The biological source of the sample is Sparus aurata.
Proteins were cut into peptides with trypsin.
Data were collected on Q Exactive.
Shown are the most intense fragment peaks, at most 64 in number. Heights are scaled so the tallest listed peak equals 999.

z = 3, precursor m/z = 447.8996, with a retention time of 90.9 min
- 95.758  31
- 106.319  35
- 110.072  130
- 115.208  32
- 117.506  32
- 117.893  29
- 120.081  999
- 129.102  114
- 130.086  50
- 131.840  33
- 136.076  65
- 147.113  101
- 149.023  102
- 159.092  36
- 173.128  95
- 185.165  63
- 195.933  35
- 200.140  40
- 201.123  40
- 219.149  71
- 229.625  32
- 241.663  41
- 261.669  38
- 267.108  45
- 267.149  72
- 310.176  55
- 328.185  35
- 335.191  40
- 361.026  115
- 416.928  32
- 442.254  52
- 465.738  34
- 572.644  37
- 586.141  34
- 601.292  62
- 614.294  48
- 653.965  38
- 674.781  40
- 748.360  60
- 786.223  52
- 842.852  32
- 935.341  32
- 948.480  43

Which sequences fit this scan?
{"FFVSLFHETSK": "confident"}

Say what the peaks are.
{"110.072": "Imm-H", "120.081": "Imm-F", "129.102": "y_1-H2O", "130.086": "y_1-NH3", "147.113": "y_1", "159.092": "y_3-H2O++", "173.128": "int(SL-CO)", "201.123": "int(SL)", "267.108": "int(HE)", "267.149": "a_2", "335.191": "y_3", "465.738": "y_8-H2O++", "601.292": "y_5", "748.360": "y_6", "948.480": "y_8"}

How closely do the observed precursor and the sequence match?
The deviation from the calculated m/z of 447.8994 is +0.4 ppm.

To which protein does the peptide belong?
Cytochrome P450, family 2, subfamily X, polypeptide 9 (LOC115586055, A0A671VMC7), residues 200 to 210.

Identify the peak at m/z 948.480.
The m/z 948.480 peak is y_8, meaning the last 8 residues (SLFHETSK), charge 1+.